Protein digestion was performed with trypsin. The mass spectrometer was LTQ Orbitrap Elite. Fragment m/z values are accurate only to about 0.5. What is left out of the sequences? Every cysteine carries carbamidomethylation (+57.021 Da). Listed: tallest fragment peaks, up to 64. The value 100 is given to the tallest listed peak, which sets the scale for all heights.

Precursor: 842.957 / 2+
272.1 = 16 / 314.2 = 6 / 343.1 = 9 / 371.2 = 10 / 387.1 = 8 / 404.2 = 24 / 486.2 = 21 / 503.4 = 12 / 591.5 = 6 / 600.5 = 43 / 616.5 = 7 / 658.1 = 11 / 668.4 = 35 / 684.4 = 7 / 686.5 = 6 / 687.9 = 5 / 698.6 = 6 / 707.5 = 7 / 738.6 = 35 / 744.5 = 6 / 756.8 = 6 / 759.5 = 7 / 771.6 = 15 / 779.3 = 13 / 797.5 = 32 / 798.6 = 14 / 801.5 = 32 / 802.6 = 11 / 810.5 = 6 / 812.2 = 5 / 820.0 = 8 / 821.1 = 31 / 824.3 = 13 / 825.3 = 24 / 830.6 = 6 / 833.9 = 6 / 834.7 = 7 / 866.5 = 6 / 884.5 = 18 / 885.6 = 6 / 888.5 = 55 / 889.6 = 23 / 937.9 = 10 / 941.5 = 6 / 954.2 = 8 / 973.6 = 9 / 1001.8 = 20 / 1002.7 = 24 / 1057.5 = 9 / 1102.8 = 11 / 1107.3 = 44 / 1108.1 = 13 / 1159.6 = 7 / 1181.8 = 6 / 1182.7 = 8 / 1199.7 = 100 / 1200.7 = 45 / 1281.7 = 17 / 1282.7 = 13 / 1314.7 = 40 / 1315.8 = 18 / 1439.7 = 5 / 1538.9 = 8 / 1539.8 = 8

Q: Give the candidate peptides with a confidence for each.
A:
* GDVVDPTLSGQLVSAVK [almost certain, 99%]

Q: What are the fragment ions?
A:
404.2 y4
503.4 y5
616.5 y6
744.5 y7
801.5 y8
888.5 y9
1102.8 y11
1199.7 y12
600.5 y12²⁺
1314.7 y13
658.1 y13²⁺
707.5 y14²⁺
272.1 b3
371.2 b4
486.2 b5
684.4 b7
797.5 b8
884.5 b9
941.5 b10
1281.7 b13
1439.7 b15
1538.9 b16
1181.8 y12-H2O
591.5 y12-H2O²⁺
866.5 b9-H2O
343.1 a4
833.9 precursor-H2O²⁺
798.6 b8 isotope
802.6 y8 isotope
885.6 b9 isotope
889.6 y9 isotope
1200.7 y12 isotope
1282.7 b13 isotope
1315.8 y13 isotope
1539.8 b16 isotope

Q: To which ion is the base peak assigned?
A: m/z: 1199.7 | Ion: y12 | Description: the last 12 residues (PTLSGQLVSAVK), charge 1+